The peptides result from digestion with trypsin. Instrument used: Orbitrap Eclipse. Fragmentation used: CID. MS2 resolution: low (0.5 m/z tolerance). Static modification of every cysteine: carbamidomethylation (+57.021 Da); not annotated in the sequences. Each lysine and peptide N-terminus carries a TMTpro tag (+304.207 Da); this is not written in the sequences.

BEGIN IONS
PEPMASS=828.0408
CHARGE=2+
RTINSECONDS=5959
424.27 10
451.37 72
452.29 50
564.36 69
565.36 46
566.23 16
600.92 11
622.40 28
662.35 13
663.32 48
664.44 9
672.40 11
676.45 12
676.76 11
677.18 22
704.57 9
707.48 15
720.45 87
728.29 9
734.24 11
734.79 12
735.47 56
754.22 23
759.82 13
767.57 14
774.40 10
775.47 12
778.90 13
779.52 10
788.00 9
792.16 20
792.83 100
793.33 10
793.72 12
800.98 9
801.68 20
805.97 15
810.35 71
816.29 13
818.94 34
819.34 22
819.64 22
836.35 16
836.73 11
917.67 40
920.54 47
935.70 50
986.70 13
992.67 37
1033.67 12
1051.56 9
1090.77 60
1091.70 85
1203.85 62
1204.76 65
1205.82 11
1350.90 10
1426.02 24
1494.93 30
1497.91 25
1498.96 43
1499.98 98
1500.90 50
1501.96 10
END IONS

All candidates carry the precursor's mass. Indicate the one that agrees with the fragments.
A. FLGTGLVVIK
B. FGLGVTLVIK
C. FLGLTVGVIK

Best fit: C

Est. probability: 99%
Fragment ions: 720.45 [y4]; 1091.70 [b8]; 451.37 [y1]; 564.36 [y2]; 1204.76 [b9]; 1203.85 [y9]; 1090.77 [y8]; 735.47 [b4]; 935.70 [b6]; 663.32 [y3]; 920.54 [y6]; 992.67 [b7]; 818.94 [p-H2O++]; 622.40 [b3]; 707.48 [a4]; 1033.67 [y7]; 1205.82 [b9 isotope]; 424.27 [a1]; 664.44 [y3 isotope]